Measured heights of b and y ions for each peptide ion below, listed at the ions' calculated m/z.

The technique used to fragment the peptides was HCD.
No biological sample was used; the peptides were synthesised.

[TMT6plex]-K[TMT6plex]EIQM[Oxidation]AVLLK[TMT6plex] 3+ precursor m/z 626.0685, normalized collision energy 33
  m/z = 294.2177 | ab = 0.06 | assignment = b(1)++
  m/z = 301.7256 | ab = 0.01 | assignment = y(3)++
  m/z = 358.7390 | ab = 0.60 | assignment = b(2)++
  m/z = 376.2757 | ab = 0.77 | assignment = y(1)
  m/z = 415.2810 | ab = 0.53 | assignment = b(3)++
  m/z = 479.3103 | ab = 1.00 | assignment = b(4)++
  m/z = 489.3598 | ab = 0.93 | assignment = y(2)
  m/z = 524.3253 | ab = 0.01 | assignment = y(7)++
  m/z = 552.8280 | ab = 0.64 | assignment = b(5)++
  m/z = 587.4281 | ab = 0.04 | assignment = b(1)
  m/z = 588.3466 | ab = 0.94 | assignment = b(6)++
  m/z = 602.4438 | ab = 0.99 | assignment = y(3)
  m/z = 637.8808 | ab = 0.81 | assignment = b(7)++
  m/z = 694.4228 | ab = 0.28 | assignment = b(8)++
  m/z = 701.5123 | ab = 0.32 | assignment = y(4)
  m/z = 716.4707 | ab = 0.05 | assignment = b(2)
  m/z = 750.9648 | ab = 0.07 | assignment = b(9)++
  m/z = 772.5494 | ab = 0.18 | assignment = y(5)
  m/z = 829.5547 | ab = 0.27 | assignment = b(3)
  m/z = 919.5848 | ab = 0.04 | assignment = y(6)
  m/z = 957.6133 | ab = 0.05 | assignment = b(4)
  m/z = 1047.6433 | ab = 0.02 | assignment = y(7)
  m/z = 1175.6858 | ab = 0.01 | assignment = b(6)
  m/z = 1274.7543 | ab = 0.01 | assignment = b(7)

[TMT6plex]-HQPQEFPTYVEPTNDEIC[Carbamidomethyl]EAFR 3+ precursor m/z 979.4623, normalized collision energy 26
  m/z = 425.2245 | ab = 0.18 | assignment = b(5)++
  m/z = 495.2877 | ab = 0.12 | assignment = b(2)
  m/z = 498.7587 | ab = 0.28 | assignment = b(6)++
  m/z = 522.2671 | ab = 0.02 | assignment = y(4)
  m/z = 547.2850 | ab = 0.07 | assignment = b(7)++
  m/z = 597.8089 | ab = 0.18 | assignment = b(8)++
  m/z = 676.3010 | ab = 0.59 | assignment = y(11)++
  m/z = 679.3406 | ab = 0.41 | assignment = b(9)++
  m/z = 682.2977 | ab = 0.08 | assignment = y(5)
  m/z = 728.8748 | ab = 0.51 | assignment = b(10)++
  m/z = 740.8223 | ab = 0.11 | assignment = y(12)++
  m/z = 793.3961 | ab = 1.00 | assignment = b(11)++
  m/z = 795.3818 | ab = 0.02 | assignment = y(6)
  m/z = 849.4417 | ab = 0.15 | assignment = b(5)
  m/z = 871.8881 | ab = 0.03 | assignment = y(14)++
  m/z = 924.4244 | ab = 0.04 | assignment = y(7)
  m/z = 970.9384 | ab = 0.17 | assignment = y(16)++
  m/z = 996.5101 | ab = 0.43 | assignment = b(6)
  m/z = 1039.4513 | ab = 0.04 | assignment = y(8)
  m/z = 1071.5026 | ab = 0.02 | assignment = b(16)++
  m/z = 1153.4943 | ab = 0.02 | assignment = y(9)
  m/z = 1194.6105 | ab = 0.03 | assignment = b(8)
  m/z = 1254.5419 | ab = 0.02 | assignment = y(10)
  m/z = 1351.5947 | ab = 0.87 | assignment = y(11)
  m/z = 1357.6738 | ab = 0.07 | assignment = b(9)
  m/z = 1456.7422 | ab = 0.08 | assignment = b(10)
  m/z = 1480.6373 | ab = 0.27 | assignment = y(12)
  m/z = 1579.7057 | ab = 0.09 | assignment = y(13)
  m/z = 1585.7848 | ab = 0.21 | assignment = b(11)

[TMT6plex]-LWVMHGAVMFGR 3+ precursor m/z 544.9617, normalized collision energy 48
  m/z = 175.1190 | ab = 0.20 | assignment = y(1)
  m/z = 232.1404 | ab = 0.06 | assignment = y(2)
  m/z = 343.2543 | ab = 1.00 | assignment = b(1)
  m/z = 379.2088 | ab = 0.08 | assignment = y(3)
  m/z = 437.7213 | ab = 0.01 | assignment = y(8)++
  m/z = 448.7543 | ab = 0.04 | assignment = b(5)++
  m/z = 477.2651 | ab = 0.08 | assignment = b(6)++
  m/z = 510.2493 | ab = 0.09 | assignment = y(4)
  m/z = 512.7836 | ab = 0.01 | assignment = b(7)++
  m/z = 529.3336 | ab = 1.00 | assignment = b(2)
  m/z = 609.3177 | ab = 0.08 | assignment = y(5)
  m/z = 628.4020 | ab = 0.49 | assignment = b(3)
  m/z = 680.3549 | ab = 0.07 | assignment = y(6)
  m/z = 737.3763 | ab = 0.28 | assignment = y(7)
  m/z = 759.4425 | ab = 0.19 | assignment = b(4)
  m/z = 874.4352 | ab = 0.06 | assignment = y(8)
  m/z = 1005.4757 | ab = 0.01 | assignment = y(9)

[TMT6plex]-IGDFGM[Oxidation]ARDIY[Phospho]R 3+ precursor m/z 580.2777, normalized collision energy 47
  m/z = 175.1190 | ab = 0.54 | assignment = y(1)
  m/z = 343.2543 | ab = 0.20 | assignment = b(1)
  m/z = 400.2757 | ab = 0.17 | assignment = b(2)
  m/z = 401.6840 | ab = 0.05 | assignment = y(5)++
  m/z = 418.1486 | ab = 0.18 | assignment = y(2)
  m/z = 437.2025 | ab = 0.16 | assignment = y(6)++
  m/z = 515.3027 | ab = 1.00 | assignment = b(3)
  m/z = 531.2327 | ab = 0.34 | assignment = y(3)
  m/z = 646.2596 | ab = 0.23 | assignment = y(4)
  m/z = 662.3711 | ab = 0.08 | assignment = b(4)
  m/z = 719.3926 | ab = 0.19 | assignment = b(5)

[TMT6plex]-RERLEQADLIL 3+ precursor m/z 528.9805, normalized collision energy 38
  m/z = 132.1019 | ab = 0.07 | assignment = y(1)
  m/z = 245.1860 | ab = 0.02 | assignment = y(2)
  m/z = 336.2112 | ab = 0.06 | assignment = b(3)++
  m/z = 457.2745 | ab = 0.02 | assignment = b(5)++
  m/z = 521.3038 | ab = 0.01 | assignment = b(6)++
  m/z = 556.8223 | ab = 0.02 | assignment = b(7)++
  m/z = 614.3358 | ab = 1.00 | assignment = b(8)++
  m/z = 670.8778 | ab = 0.13 | assignment = b(9)++
  m/z = 727.4199 | ab = 0.02 | assignment = b(10)++

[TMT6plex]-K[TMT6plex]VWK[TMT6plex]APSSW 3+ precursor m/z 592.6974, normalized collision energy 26
  m/z = 205.0972 | ab = 0.26 | assignment = y(1)
  m/z = 292.1292 | ab = 0.23 | assignment = y(2)
  m/z = 294.2177 | ab = 0.30 | assignment = b(1)++
  m/z = 343.7519 | ab = 0.42 | assignment = b(2)++
  m/z = 436.7916 | ab = 0.32 | assignment = b(3)++
  m/z = 476.2140 | ab = 0.42 | assignment = y(4)
  m/z = 547.2511 | ab = 0.31 | assignment = y(5)
  m/z = 615.4205 | ab = 0.73 | assignment = b(4)++
  m/z = 650.9391 | ab = 1.00 | assignment = b(5)++
  m/z = 742.9814 | ab = 0.24 | assignment = b(7)++
  m/z = 786.4975 | ab = 0.43 | assignment = b(8)++
  m/z = 904.5090 | ab = 0.43 | assignment = y(6)
  m/z = 1090.5883 | ab = 0.32 | assignment = y(7)
  m/z = 1189.6567 | ab = 0.23 | assignment = y(8)

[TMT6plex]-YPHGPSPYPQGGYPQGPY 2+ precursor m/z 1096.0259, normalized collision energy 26
  m/z = 279.1339 | ab = 0.10 | assignment = y(2)
  m/z = 336.1554 | ab = 0.12 | assignment = y(3)
  m/z = 393.2336 | ab = 0.14 | assignment = b(1)
  m/z = 464.2140 | ab = 0.02 | assignment = y(4)
  m/z = 561.2667 | ab = 1.00 | assignment = y(5)
  m/z = 627.3452 | ab = 0.16 | assignment = b(3)
  m/z = 677.3431 | ab = 0.02 | assignment = b(10)++
  m/z = 684.3667 | ab = 0.06 | assignment = b(4)
  m/z = 705.8538 | ab = 0.02 | assignment = b(11)++
  m/z = 724.3301 | ab = 0.08 | assignment = y(6)
  m/z = 734.3646 | ab = 0.10 | assignment = b(12)++
  m/z = 815.8962 | ab = 0.45 | assignment = b(13)++
  m/z = 838.3730 | ab = 0.04 | assignment = y(8)
  m/z = 864.4226 | ab = 0.04 | assignment = b(14)++
  m/z = 868.4515 | ab = 0.08 | assignment = b(6)
  m/z = 928.4519 | ab = 0.37 | assignment = b(15)++
  m/z = 956.9626 | ab = 0.27 | assignment = b(16)++
  m/z = 1063.4844 | ab = 0.16 | assignment = y(10)
  m/z = 1128.5675 | ab = 0.24 | assignment = b(8)
  m/z = 1323.6005 | ab = 0.02 | assignment = y(12)
  m/z = 1353.6790 | ab = 0.04 | assignment = b(10)
  m/z = 1410.7003 | ab = 0.02 | assignment = b(11)
  m/z = 1467.7218 | ab = 0.02 | assignment = b(12)
  m/z = 1630.7852 | ab = 0.14 | assignment = b(13)

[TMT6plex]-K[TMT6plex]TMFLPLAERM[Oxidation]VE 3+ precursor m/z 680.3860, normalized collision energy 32
  m/z = 148.0604 | ab = 0.04 | assignment = y(1)
  m/z = 247.1288 | ab = 0.02 | assignment = y(2)
  m/z = 294.2177 | ab = 0.06 | assignment = b(1)++
  m/z = 340.1576 | ab = 0.02 | assignment = y(5)++
  m/z = 344.7415 | ab = 0.10 | assignment = b(2)++
  m/z = 410.2618 | ab = 0.37 | assignment = b(3)++
  m/z = 480.7446 | ab = 0.09 | assignment = y(8)++
  m/z = 483.7960 | ab = 0.75 | assignment = b(4)++
  m/z = 540.3380 | ab = 1.00 | assignment = b(5)++
  m/z = 550.2654 | ab = 0.04 | assignment = y(4)
  m/z = 587.4281 | ab = 0.03 | assignment = b(1)
  m/z = 588.8644 | ab = 0.06 | assignment = b(6)++
  m/z = 645.4064 | ab = 0.20 | assignment = b(7)++
  m/z = 679.3079 | ab = 0.02 | assignment = y(5)
  m/z = 680.9250 | ab = 0.29 | assignment = b(8)++
  m/z = 688.4758 | ab = 0.01 | assignment = b(2)
  m/z = 745.4463 | ab = 0.10 | assignment = b(9)++
  m/z = 750.3451 | ab = 0.06 | assignment = y(6)
  m/z = 819.5163 | ab = 0.02 | assignment = b(3)
  m/z = 863.4291 | ab = 0.04 | assignment = y(7)
  m/z = 960.4819 | ab = 0.22 | assignment = y(8)
  m/z = 966.5847 | ab = 0.07 | assignment = b(4)
  m/z = 1073.5659 | ab = 0.03 | assignment = y(9)
  m/z = 1079.6687 | ab = 0.08 | assignment = b(5)
  m/z = 1220.6344 | ab = 0.02 | assignment = y(10)

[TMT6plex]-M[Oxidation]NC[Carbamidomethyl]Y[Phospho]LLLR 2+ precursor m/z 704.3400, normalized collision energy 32
  m/z = 175.1190 | ab = 1.00 | assignment = y(1)
  m/z = 288.2030 | ab = 0.28 | assignment = y(2)
  m/z = 377.2056 | ab = 0.14 | assignment = b(1)
  m/z = 401.2871 | ab = 0.11 | assignment = y(3)
  m/z = 491.2485 | ab = 0.03 | assignment = b(2)
  m/z = 514.3712 | ab = 0.04 | assignment = y(4)
  m/z = 757.4008 | ab = 0.04 | assignment = y(5)
  m/z = 894.3088 | ab = 0.11 | assignment = b(4)
  m/z = 917.4315 | ab = 0.09 | assignment = y(6)
  m/z = 1007.3929 | ab = 0.17 | assignment = b(5)
  m/z = 1031.4744 | ab = 0.24 | assignment = y(7)
  m/z = 1120.4769 | ab = 0.19 | assignment = b(6)
  m/z = 1233.5610 | ab = 0.11 | assignment = b(7)

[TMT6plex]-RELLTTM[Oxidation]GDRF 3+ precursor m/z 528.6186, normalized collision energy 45
  m/z = 166.0863 | ab = 0.22 | assignment = y(1)
  m/z = 193.6393 | ab = 0.42 | assignment = b(1)++
  m/z = 258.1606 | ab = 0.92 | assignment = b(2)++
  m/z = 314.7026 | ab = 0.54 | assignment = b(3)++
  m/z = 322.1874 | ab = 1.00 | assignment = y(2)
  m/z = 371.2447 | ab = 0.32 | assignment = b(4)++
  m/z = 386.2713 | ab = 0.12 | assignment = b(1)
  m/z = 421.7685 | ab = 0.30 | assignment = b(5)++
  m/z = 437.2143 | ab = 0.06 | assignment = y(3)
  m/z = 472.2923 | ab = 0.34 | assignment = b(6)++
  m/z = 494.2358 | ab = 0.54 | assignment = y(4)
  m/z = 515.3139 | ab = 0.12 | assignment = b(2)
  m/z = 628.3979 | ab = 0.22 | assignment = b(3)
  m/z = 741.4821 | ab = 0.16 | assignment = b(4)
  m/z = 842.5297 | ab = 0.04 | assignment = b(5)

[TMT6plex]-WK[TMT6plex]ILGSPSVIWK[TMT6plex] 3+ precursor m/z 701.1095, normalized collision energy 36
  m/z = 281.6812 | ab = 0.01 | assignment = y(2)++
  m/z = 338.2232 | ab = 0.01 | assignment = y(3)++
  m/z = 376.2757 | ab = 0.47 | assignment = y(1)
  m/z = 387.2574 | ab = 0.21 | assignment = b(2)++
  m/z = 387.7574 | ab = 0.06 | assignment = y(4)++
  m/z = 416.2495 | ab = 0.08 | assignment = b(1)
  m/z = 443.7994 | ab = 0.34 | assignment = b(3)++
  m/z = 479.7998 | ab = 0.05 | assignment = y(6)++
  m/z = 500.3414 | ab = 0.37 | assignment = b(4)++
  m/z = 528.8521 | ab = 0.34 | assignment = b(5)++
  m/z = 562.3550 | ab = 1.00 | assignment = y(2)
  m/z = 572.3682 | ab = 0.62 | assignment = b(6)++
  m/z = 620.8945 | ab = 0.03 | assignment = b(7)++
  m/z = 664.4105 | ab = 0.71 | assignment = b(8)++
  m/z = 664.9106 | ab = 0.35 | assignment = y(10)++
  m/z = 675.4391 | ab = 0.54 | assignment = y(3)
  m/z = 713.9448 | ab = 0.47 | assignment = b(9)++
  m/z = 770.4868 | ab = 0.25 | assignment = b(10)++
  m/z = 773.5074 | ab = 0.10 | assignment = b(2)
  m/z = 774.5075 | ab = 0.16 | assignment = y(4)
  m/z = 843.5396 | ab = 0.13 | assignment = y(11)++
  m/z = 861.5396 | ab = 0.17 | assignment = y(5)
  m/z = 863.5264 | ab = 0.03 | assignment = b(11)++
  m/z = 886.5915 | ab = 0.09 | assignment = b(3)
  m/z = 958.5923 | ab = 0.44 | assignment = y(6)
  m/z = 999.6755 | ab = 0.09 | assignment = b(4)
  m/z = 1045.6244 | ab = 0.08 | assignment = y(7)
  m/z = 1056.6970 | ab = 0.09 | assignment = b(5)
  m/z = 1102.6458 | ab = 0.27 | assignment = y(8)
  m/z = 1143.7290 | ab = 0.19 | assignment = b(6)
  m/z = 1215.7299 | ab = 0.12 | assignment = y(9)
  m/z = 1327.8138 | ab = 0.07 | assignment = b(8)
  m/z = 1328.8140 | ab = 0.09 | assignment = y(10)
  m/z = 1426.8822 | ab = 0.08 | assignment = b(9)
  m/z = 1539.9663 | ab = 0.06 | assignment = b(10)

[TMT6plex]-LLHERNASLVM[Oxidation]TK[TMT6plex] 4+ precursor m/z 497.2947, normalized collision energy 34
  m/z = 312.6830 | ab = 0.03 | assignment = y(3)++
  m/z = 343.2543 | ab = 0.02 | assignment = b(1)
  m/z = 355.2119 | ab = 0.03 | assignment = b(7)+++
  m/z = 362.2173 | ab = 0.01 | assignment = y(4)++
  m/z = 376.2757 | ab = 0.30 | assignment = y(1)
  m/z = 384.2225 | ab = 0.12 | assignment = b(8)+++
  m/z = 421.9172 | ab = 0.02 | assignment = b(9)+++
  m/z = 422.2463 | ab = 0.01 | assignment = y(9)+++
  m/z = 439.7741 | ab = 0.02 | assignment = b(5)++
  m/z = 456.3383 | ab = 0.02 | assignment = b(2)
  m/z = 477.3234 | ab = 0.46 | assignment = y(2)
  m/z = 496.7956 | ab = 0.08 | assignment = b(6)++
  m/z = 497.7939 | ab = 0.07 | assignment = y(7)++
  m/z = 532.3141 | ab = 0.06 | assignment = b(7)++
  m/z = 575.8301 | ab = 0.73 | assignment = b(8)++
  m/z = 593.3973 | ab = 0.01 | assignment = b(3)
  m/z = 624.3588 | ab = 0.23 | assignment = y(3)
  m/z = 632.3722 | ab = 1.00 | assignment = b(9)++
  m/z = 632.8658 | ab = 0.62 | assignment = y(9)++
  m/z = 681.9064 | ab = 0.32 | assignment = b(10)++
  m/z = 722.4398 | ab = 0.02 | assignment = b(4)
  m/z = 723.4272 | ab = 0.03 | assignment = y(4)
  m/z = 755.4241 | ab = 0.01 | assignment = b(11)++
  m/z = 1150.6531 | ab = 0.01 | assignment = b(8)

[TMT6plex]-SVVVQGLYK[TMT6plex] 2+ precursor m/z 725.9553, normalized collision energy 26
  m/z = 317.2022 | ab = 0.36 | assignment = b(1)
  m/z = 376.2757 | ab = 0.47 | assignment = y(1)
  m/z = 416.2707 | ab = 0.69 | assignment = b(2)
  m/z = 515.3391 | ab = 1.00 | assignment = b(3)
  m/z = 539.3391 | ab = 0.44 | assignment = y(2)
  m/z = 614.4075 | ab = 0.89 | assignment = b(4)
  m/z = 652.4232 | ab = 0.17 | assignment = y(3)
  m/z = 709.4446 | ab = 0.91 | assignment = y(4)
  m/z = 742.4661 | ab = 0.70 | assignment = b(5)
  m/z = 799.4875 | ab = 0.21 | assignment = b(6)
  m/z = 837.5032 | ab = 0.80 | assignment = y(5)
  m/z = 912.5716 | ab = 0.41 | assignment = b(7)
  m/z = 936.5716 | ab = 0.84 | assignment = y(6)
  m/z = 1035.6400 | ab = 0.58 | assignment = y(7)
  m/z = 1075.6349 | ab = 0.26 | assignment = b(8)
  m/z = 1134.7084 | ab = 0.28 | assignment = y(8)

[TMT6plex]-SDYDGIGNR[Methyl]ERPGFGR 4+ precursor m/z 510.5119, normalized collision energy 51
  m/z = 175.1190 | ab = 0.25 | assignment = y(1)
  m/z = 232.1404 | ab = 0.08 | assignment = y(2)
  m/z = 267.1452 | ab = 0.03 | assignment = y(5)++
  m/z = 317.2022 | ab = 0.17 | assignment = b(1)
  m/z = 345.1957 | ab = 0.04 | assignment = y(6)++
  m/z = 379.2088 | ab = 0.05 | assignment = y(3)
  m/z = 409.7170 | ab = 0.02 | assignment = y(7)++
  m/z = 432.2292 | ab = 1.00 | assignment = b(2)
  m/z = 436.2303 | ab = 0.13 | assignment = y(4)
  m/z = 443.9093 | ab = 0.03 | assignment = y(12)+++
  m/z = 533.2831 | ab = 0.41 | assignment = y(5)
  m/z = 535.2724 | ab = 0.03 | assignment = b(12)+++
  m/z = 554.2795 | ab = 0.01 | assignment = b(13)+++
  m/z = 595.2925 | ab = 0.15 | assignment = b(3)
  m/z = 611.3067 | ab = 0.02 | assignment = b(9)++
  m/z = 710.3195 | ab = 0.19 | assignment = b(4)
  m/z = 767.3409 | ab = 0.09 | assignment = b(5)
  m/z = 802.4050 | ab = 0.02 | assignment = b(12)++